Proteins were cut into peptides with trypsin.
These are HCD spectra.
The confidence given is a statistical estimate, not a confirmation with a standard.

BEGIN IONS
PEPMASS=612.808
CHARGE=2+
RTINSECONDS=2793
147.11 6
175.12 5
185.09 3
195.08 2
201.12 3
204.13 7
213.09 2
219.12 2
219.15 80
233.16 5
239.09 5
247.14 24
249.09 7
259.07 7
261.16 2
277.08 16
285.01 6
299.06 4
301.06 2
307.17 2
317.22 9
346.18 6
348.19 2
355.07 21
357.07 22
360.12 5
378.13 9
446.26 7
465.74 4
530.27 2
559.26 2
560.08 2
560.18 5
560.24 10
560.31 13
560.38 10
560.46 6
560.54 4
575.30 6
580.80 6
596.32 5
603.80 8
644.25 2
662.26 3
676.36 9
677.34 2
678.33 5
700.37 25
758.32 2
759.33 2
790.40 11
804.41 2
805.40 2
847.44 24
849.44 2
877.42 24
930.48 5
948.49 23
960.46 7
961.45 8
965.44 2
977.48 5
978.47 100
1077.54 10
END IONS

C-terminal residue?
The residue is lysine (K).

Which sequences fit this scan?
FVTSNTQ[Deamidated]ELGK (confidence 99%)

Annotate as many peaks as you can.
147.11 = y1; 201.12 = internal VT; 204.13 = y2; 219.15 = a2; 247.14 = b2; 317.22 = y3; 348.19 = b3; 446.26 = y4; 530.27 = y10-H2O 2+; 575.30 = y5; 603.80 = p-H2O 2+; 676.36 = y6; 877.42 = y8; 960.46 = y9-H2O; 961.45 = y9-NH3; 978.47 = y9; 1077.54 = y10

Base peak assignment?
m/z: 978.47 | Ion: y9 | Description: the last 9 residues (TSNTQELGK), charge 1+

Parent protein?
Serrate RNA effector molecule homolog (SRRT, Q9BXP5), residues 700 to 710.

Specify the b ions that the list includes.
b2 and b3.